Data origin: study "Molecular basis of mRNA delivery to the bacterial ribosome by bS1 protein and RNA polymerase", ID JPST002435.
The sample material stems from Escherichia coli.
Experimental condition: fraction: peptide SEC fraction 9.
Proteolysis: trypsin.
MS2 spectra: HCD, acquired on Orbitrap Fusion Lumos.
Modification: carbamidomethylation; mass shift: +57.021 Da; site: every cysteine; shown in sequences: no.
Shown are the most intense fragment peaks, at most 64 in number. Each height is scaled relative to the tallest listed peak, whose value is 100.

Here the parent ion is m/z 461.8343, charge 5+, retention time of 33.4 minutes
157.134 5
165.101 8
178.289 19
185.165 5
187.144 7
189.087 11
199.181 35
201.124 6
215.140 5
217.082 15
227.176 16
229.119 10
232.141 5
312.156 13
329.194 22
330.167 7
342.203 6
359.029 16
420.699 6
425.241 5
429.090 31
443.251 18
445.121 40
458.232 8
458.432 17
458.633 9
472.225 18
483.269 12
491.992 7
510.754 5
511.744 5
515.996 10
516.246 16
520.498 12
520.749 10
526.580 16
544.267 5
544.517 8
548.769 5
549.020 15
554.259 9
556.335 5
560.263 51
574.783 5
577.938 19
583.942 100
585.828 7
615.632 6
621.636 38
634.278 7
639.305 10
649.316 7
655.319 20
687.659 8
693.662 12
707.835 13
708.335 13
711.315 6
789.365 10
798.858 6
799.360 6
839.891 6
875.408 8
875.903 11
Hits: {"ILDTLATYHEQHRDEPGPGR": "99%"}
Formula: C99H153N31O33 | Calculated monoisotopic mass: 2304.1247 Da | Share of listed intensity explained: 66% | Cleavages seen: 13 of 19 | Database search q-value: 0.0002 | Source protein: Selenocysteine-specific elongation factor (selB, P14081) | Position in protein: 423-442 | Taxon: Escherichia coli | Stretches of unproven order: H12-E15, P16-G17, G19-R20
Peak identities:
157.134 5 unknown
165.101 8 y3++
178.289 19 unknown
185.165 5 unknown
187.144 7 int TL-CO
189.087 11 int DT-CO
199.181 35 a2
201.124 6 int LD-CO
215.140 5 int TL
217.082 15 int DT
227.176 16 b2
229.119 10 int LD
232.141 5 y2
312.156 13 int LDT-H2O
329.194 22 y3
330.167 7 int LDT
342.203 6 b3
359.029 16 unknown
420.699 6 unknown
425.241 5 b4-H2O
429.090 31 unknown
443.251 18 b4
445.121 40 unknown
458.232 8 p-H2O^5
458.432 17 p-NH3^5
458.633 9 p-NH3^5 iso1
472.225 18 y12+++
483.269 12 y5
491.992 7 unknown
510.754 5 y9++
511.744 5 unknown
515.996 10 unknown
516.246 16 unknown
520.498 12 unknown
520.749 10 unknown
526.580 16 y13+++
544.267 5 unknown
544.517 8 unknown
548.769 5 unknown
549.020 15 unknown
554.259 9 unknown
556.335 5 b5
560.263 51 y14+++
574.783 5 y10++
577.938 19 unknown
583.942 100 y15+++
585.828 7 unknown
615.632 6 unknown
621.636 38 y16+++
634.278 7 unknown
639.305 10 y11++
649.316 7 unknown
655.319 20 y17+++
687.659 8 unknown
693.662 12 y18+++
707.835 13 y12++
708.335 13 y12++ iso1
711.315 6 unknown
789.365 10 y13++
798.858 6 unknown
799.360 6 unknown
839.891 6 y14++
875.408 8 y15++
875.903 11 y15++ iso1